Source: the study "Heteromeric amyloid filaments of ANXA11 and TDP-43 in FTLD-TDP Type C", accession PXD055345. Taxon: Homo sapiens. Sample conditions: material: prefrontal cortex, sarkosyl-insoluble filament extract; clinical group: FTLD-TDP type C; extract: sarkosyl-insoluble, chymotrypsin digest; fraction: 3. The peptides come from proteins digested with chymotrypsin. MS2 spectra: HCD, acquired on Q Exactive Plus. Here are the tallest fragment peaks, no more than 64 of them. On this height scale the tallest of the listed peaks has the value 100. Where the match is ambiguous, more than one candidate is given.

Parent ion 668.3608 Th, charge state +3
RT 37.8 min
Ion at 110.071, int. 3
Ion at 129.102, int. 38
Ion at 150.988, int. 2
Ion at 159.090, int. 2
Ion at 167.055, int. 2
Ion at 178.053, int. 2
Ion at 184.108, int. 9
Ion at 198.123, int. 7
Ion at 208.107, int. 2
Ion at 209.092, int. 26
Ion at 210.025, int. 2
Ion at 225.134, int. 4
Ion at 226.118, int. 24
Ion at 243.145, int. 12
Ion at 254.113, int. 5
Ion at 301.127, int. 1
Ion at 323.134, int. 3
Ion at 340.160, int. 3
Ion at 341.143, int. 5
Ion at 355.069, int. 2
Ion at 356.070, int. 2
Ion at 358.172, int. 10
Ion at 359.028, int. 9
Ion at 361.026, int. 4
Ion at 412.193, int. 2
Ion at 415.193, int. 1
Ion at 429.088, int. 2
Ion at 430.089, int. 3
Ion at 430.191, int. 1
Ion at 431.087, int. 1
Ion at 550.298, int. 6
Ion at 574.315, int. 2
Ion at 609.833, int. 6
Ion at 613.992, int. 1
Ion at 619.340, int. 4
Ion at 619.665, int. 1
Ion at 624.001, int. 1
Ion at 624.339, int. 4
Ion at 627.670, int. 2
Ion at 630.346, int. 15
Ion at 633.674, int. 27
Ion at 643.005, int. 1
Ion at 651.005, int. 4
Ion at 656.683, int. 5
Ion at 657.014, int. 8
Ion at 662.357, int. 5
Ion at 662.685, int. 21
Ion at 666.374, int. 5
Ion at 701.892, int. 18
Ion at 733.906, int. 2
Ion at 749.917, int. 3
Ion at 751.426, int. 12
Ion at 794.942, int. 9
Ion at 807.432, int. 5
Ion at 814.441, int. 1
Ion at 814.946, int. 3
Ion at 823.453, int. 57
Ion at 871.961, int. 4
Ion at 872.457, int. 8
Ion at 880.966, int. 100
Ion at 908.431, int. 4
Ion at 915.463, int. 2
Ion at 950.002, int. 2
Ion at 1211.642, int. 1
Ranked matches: {"NKDGSVAIASKPREVREF": 0.99}
Modified residues: none
Theoretical neutral mass: 2002.0596 Da
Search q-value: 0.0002
Source protein: Succinyl-CoA:3-ketoacid coenzyme A transferase 1, mitochondrial (OXCT1, P55809)
Peak assignments: 225.134 [b(2)-H2O] | 226.118 [y(3)++] | 243.145 [b(2)] | 340.160 [b(3)-H2O] | 341.143 [b(3)-NH3] | 358.172 [b(3)] | 415.193 [b(4)] | 550.298 [y(4)] | 574.315 [y(9)++] | 609.833 [y(10)++] | 630.346 [y(17)+++] | 662.357 [precursor-H2O+++] | 662.685 [precursor-NH3+++] | 666.374 [y(11)++] | 701.892 [y(12)++] | 751.426 [y(13)++] | 794.942 [y(14)++] | 814.441 [y(15)-H2O++] | 814.946 [y(15)-NH3++] | 823.453 [y(15)++] | 871.961 [y(16)-H2O++] | 872.457 [y(16)-NH3++] | 880.966 [y(16)++] | 915.463 [y(7)-NH3]